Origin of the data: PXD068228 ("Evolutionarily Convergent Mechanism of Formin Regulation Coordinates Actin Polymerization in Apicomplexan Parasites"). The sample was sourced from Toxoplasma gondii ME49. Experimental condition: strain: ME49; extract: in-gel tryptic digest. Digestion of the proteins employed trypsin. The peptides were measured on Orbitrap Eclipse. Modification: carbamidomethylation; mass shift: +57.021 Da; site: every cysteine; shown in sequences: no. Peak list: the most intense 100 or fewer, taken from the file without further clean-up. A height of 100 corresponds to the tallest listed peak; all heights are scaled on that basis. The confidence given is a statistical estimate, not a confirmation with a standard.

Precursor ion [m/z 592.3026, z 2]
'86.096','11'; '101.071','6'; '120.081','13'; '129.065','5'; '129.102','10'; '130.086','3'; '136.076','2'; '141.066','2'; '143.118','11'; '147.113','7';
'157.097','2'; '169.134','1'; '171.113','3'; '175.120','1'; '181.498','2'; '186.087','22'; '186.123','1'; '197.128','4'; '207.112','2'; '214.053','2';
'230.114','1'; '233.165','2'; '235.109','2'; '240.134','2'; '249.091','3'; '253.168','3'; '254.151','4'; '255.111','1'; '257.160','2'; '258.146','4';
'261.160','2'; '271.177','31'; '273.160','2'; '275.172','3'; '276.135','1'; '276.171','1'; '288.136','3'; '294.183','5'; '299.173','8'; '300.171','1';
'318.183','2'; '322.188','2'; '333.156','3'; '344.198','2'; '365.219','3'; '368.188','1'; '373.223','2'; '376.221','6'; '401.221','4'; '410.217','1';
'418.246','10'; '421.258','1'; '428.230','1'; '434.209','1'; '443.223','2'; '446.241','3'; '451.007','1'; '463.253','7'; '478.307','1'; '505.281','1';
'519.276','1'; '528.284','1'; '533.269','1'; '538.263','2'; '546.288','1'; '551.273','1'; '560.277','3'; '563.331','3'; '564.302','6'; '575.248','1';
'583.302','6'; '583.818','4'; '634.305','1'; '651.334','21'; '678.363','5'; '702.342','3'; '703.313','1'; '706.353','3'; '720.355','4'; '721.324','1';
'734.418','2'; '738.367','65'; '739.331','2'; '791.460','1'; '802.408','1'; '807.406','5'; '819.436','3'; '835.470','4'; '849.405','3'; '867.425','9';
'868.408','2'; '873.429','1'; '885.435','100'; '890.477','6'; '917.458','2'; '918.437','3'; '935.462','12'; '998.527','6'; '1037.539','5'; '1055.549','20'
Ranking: {"GAGLFSSTSTQK": "secure, 99%"}
Elemental formula: C50H82N14O19 | Calculated mass: 1182.5881 Da | Matched intensity: 75% | Cleavages seen: 10 of 11 | Protein's organism: Toxoplasma gondii | Order taken from the database: G1-A2
Ions assigned: y1 (147.113) | y2 (275.172) | y3 (376.221) | y4 (463.253) | y5 (564.302) | y6 (651.334) | y7 (738.367) | y8 (885.435) | y8 2+ (443.223) | y9 (998.527) | y10 (1055.549) | b2 (129.065) | b3 (186.087) | b4 (299.173) | b5 (446.241) | b6 (533.269) | y1-H2O (129.102) | y1-NH3 (130.086) | y2-H2O (257.160) | y2-NH3 (258.146) | y5-H2O (546.288) | y6-NH3 (634.305) | y7-H2O (720.355) | y8-H2O (867.425) | y8-NH3 (868.408) | y10-H2O (1037.539) | b5-H2O (428.230) | a2 (101.071) | a4 (271.177) | a5 (418.246) | a6 (505.281) | prec-H2O 2+ (583.302) | GL-CO internal (143.118) | GL internal (171.113) | FS-CO internal (207.112) | TQ internal (230.114) | LF-CO internal (233.165) | FS internal (235.109) | LF internal (261.160) | GLF internal (318.183) | immonium L/I (86.096) | immonium F (120.081)